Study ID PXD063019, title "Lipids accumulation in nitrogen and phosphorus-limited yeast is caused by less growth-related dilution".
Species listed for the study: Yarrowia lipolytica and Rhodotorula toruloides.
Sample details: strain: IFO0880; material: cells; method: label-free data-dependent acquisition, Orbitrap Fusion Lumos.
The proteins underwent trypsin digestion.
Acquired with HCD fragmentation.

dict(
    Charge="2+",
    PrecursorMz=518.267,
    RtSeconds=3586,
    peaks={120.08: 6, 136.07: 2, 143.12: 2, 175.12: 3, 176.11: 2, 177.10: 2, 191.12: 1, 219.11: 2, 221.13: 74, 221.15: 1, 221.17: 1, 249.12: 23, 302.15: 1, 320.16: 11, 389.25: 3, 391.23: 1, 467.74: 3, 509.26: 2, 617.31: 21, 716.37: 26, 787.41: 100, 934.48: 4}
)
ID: TFAVC(+125.05)TIR, 99%
Mods: N-ethylmaleimide on C5; Chemical formula: C46H74N12O13S; Theoretical neutral mass: 1034.5219 Da; Share of listed intensity explained: 96%; Precursor neutral mass: 1034.519 Da; Order taken from the database: T6-I7
Fragment matches:
Imm-F 120.08
y1 175.12
int(FA-CO) 191.12
int(FA) 219.11
a2 221.13
b2 249.12
b3-H2O 302.15
b3 320.16
y3 389.25
y7++ 467.74
parent-H2O++ 509.26
y4 617.31
y5 716.37
y6 787.41
y7 934.48